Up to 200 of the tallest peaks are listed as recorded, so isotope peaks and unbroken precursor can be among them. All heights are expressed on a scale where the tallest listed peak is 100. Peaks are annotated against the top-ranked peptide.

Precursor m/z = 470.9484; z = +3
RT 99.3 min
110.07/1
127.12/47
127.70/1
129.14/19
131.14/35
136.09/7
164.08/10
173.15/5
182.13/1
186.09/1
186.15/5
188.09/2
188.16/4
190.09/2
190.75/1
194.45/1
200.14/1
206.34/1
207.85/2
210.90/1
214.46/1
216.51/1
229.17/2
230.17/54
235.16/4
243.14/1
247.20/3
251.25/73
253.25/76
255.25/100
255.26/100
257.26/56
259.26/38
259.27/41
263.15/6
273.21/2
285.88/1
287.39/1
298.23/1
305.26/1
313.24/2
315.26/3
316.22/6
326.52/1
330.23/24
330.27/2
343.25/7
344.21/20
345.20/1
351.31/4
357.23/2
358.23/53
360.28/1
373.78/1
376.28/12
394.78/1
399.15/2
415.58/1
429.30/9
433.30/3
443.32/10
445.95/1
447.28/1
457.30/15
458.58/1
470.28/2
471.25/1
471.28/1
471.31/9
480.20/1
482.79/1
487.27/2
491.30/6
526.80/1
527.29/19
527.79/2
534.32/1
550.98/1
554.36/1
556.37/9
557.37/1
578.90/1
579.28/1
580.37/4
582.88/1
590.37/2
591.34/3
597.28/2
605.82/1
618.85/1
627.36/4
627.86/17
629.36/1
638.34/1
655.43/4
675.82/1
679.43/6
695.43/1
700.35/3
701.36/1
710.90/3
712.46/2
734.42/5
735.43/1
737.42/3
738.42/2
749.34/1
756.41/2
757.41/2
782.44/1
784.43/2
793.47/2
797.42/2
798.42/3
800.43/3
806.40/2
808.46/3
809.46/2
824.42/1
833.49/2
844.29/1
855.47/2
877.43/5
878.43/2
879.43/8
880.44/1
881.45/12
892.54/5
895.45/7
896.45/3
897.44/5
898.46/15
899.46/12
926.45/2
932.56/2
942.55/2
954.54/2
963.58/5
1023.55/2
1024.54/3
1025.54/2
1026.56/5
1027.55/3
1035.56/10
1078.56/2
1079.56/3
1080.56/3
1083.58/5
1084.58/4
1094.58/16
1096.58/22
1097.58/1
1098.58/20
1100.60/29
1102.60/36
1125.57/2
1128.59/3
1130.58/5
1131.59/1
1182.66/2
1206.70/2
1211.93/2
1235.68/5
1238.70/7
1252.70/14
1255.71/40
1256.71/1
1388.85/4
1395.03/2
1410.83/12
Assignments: nothing assigned
Candidate: no confident match
Observed mass: 1409.823 Da

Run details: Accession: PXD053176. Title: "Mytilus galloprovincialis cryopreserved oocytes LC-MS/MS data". In terms of species, the sample is from Mytilus galloprovincialis. Experimental condition: material: oocytes; multiplexed conditions: seawater control, DMSO 1.5 M, ethylene glycol 1.5 M, each cryoprotectant with flash freezing or monitored slow freezing; fraction: 5. The digesting enzyme was trypsin. MS instrument: LTQ Orbitrap Elite.